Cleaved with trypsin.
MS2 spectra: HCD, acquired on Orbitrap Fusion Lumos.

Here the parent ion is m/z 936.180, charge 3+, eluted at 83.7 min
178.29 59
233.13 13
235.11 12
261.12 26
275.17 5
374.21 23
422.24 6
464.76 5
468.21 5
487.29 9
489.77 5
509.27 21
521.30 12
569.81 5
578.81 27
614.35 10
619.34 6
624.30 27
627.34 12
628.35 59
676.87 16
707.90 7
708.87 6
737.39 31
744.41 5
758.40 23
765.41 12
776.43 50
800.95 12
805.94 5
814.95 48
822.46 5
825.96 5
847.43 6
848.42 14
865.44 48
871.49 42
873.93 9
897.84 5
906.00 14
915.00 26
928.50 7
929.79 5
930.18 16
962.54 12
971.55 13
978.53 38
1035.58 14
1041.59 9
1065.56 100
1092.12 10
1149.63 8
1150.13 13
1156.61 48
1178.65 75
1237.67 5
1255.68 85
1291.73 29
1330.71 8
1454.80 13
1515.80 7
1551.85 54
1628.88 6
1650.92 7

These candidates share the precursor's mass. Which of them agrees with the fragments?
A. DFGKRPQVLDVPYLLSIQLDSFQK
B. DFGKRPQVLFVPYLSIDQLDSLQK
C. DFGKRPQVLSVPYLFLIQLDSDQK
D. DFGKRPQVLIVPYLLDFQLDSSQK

(A)

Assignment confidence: almost certain, 99%
Interpreted peaks: 233.13 PY-CO internal, 235.11 a(2), 261.12 PY internal, 275.17 y(2), 374.21 PYL internal, 422.24 y(3), 464.76 b(8)²⁺, 487.29 PYLL internal, 489.77 y(8)²⁺, 509.27 y(4), 521.30 b(9)²⁺, 569.81 b(10)-H2O²⁺, 578.81 b(10)²⁺, 619.34 b(11)-H2O²⁺, 624.30 y(5), 628.35 b(11)²⁺, 676.87 b(12)²⁺, 737.39 y(6), 758.40 b(13)²⁺, 776.43 y(13)²⁺, 805.94 b(14)-H2O²⁺, 814.95 b(14)²⁺, 825.96 y(14)²⁺, 847.43 y(7)-H2O, 848.42 y(7)-NH3, 865.44 y(7), 871.49 b(15)²⁺, 897.84 y(23)³⁺, 906.00 b(16)-H2O²⁺, 915.00 b(16)²⁺, 928.50 b(8), 930.18 parent-H2O³⁺, 962.54 b(17)-H2O²⁺, 971.55 b(17)²⁺, 978.53 y(8), 1035.58 b(18)²⁺, 1041.59 b(9), 1065.56 y(9), 1092.12 b(19)²⁺, 1149.63 b(20)²⁺, 1150.13 b(20)²⁺+i, 1156.61 b(10), 1178.65 y(10), 1237.67 b(11)-H2O, 1255.68 b(11), 1291.73 y(11), 1330.71 b(23)²⁺, 1454.80 y(12), 1515.80 b(13), 1551.85 y(13), 1628.88 b(14), 1650.92 y(14)